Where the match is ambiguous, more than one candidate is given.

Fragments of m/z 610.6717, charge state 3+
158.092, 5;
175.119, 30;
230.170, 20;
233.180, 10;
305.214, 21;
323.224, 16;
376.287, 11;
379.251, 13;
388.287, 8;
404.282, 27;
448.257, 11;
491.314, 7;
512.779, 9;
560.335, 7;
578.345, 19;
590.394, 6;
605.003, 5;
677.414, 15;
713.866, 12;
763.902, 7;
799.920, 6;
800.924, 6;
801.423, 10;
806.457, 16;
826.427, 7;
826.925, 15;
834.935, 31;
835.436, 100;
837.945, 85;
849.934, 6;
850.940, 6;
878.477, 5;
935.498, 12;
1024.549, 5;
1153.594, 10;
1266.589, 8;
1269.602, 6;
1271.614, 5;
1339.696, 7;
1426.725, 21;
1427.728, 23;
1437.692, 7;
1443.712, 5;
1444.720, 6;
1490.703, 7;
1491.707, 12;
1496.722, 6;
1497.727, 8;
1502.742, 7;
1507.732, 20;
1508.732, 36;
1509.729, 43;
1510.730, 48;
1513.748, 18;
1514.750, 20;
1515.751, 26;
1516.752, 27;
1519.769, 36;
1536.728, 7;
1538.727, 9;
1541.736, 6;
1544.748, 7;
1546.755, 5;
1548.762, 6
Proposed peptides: {"(tmtpro)-VSSVEEC(cam)QK(tmtpro)R": 0.99}
Modifications: a TMTpro tag on the N-terminus, carbamidomethylation on C7 and a TMTpro tag on K9
Molecular formula: C64[13C]14H134N18[15N]4O25S
Calculated monoisotopic mass: 1828.9962 Da
Mass error: -1.6 ppm
Share of listed intensity explained: 27%
Bond coverage: 7 of 9
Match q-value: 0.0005
Source protein: Plasma kallikrein (KLKB1, P03952)
Position in protein: 131-140
Protein's organism: Homo sapiens
Precursor neutral mass: 1828.993 Da
Stretches of unproven order: C7-K9
Peak assignments: 175.119 = y1; 448.257 = y4^2+; 1024.549 = y5; 512.779 = y5^2+; 1153.594 = y6; 1339.696 = y8; 1426.725 = y9; 713.866 = y9^2+; 404.282 = b1; 491.314 = b2; 578.345 = b3; 677.414 = b4; 806.457 = b5; 935.498 = b6; 158.092 = y1-NH3; 590.394 = y2-NH3; 878.477 = y4-NH3; 560.335 = b3-H2O; 376.287 = a1; 305.214 = tag ion; 1427.728 = y9 13C

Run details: This one is from Homo sapiens. For digestion, trypsin was used. Instrument: Orbitrap Exploris 480, HCD.